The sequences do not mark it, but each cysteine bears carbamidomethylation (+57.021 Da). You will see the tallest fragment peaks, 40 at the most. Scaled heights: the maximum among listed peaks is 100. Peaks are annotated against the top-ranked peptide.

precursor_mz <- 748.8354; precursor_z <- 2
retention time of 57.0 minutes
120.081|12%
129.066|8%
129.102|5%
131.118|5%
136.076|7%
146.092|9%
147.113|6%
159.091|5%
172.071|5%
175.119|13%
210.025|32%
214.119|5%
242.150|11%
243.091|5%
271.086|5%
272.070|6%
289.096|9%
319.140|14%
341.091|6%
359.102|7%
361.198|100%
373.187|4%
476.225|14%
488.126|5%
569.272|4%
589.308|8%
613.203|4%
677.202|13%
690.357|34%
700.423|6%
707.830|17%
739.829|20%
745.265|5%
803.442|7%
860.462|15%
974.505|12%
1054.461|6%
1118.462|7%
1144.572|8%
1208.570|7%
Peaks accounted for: 175.119 = y1, 361.198 = y2, 476.225 = y3, 589.308 = y4, 690.357 = y5, 803.442 = y6, 860.462 = y7, 974.505 = y8, 1208.570 = y10, 289.096 = b2, 1144.572 = y10-CH4SO, 271.086 = b2-H2O, 272.070 = b2-NH3, 359.102 = b3-NH3, 677.202 = b6-NH3, 1118.462 = b10-H2O, 739.829 = precursor-H2O++, 172.071 = NG internal, 159.091 = W immonium
Proposed sequence: QCSM[+15.9949]NGITLDWR, 99%
PTMs: oxidation on M4
Chemical formula: C61H97N19O21S2
Calculated mass: 1495.6548 Da
Error: +1.0 ppm
Share of listed intensity explained: 63%
Protein: Uncharacterized protein (PLOB_00033580, A0ABN8NZN7)
Position in protein: 402-413

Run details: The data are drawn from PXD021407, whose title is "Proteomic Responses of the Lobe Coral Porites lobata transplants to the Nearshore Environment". Species of origin: Porites lobata. Conditions of this sample: material: coral fragment; extract: host S9 post-mitochondrial protein fraction, tryptic digest. Protease used: trypsin. Acquired on Q Exactive with HCD.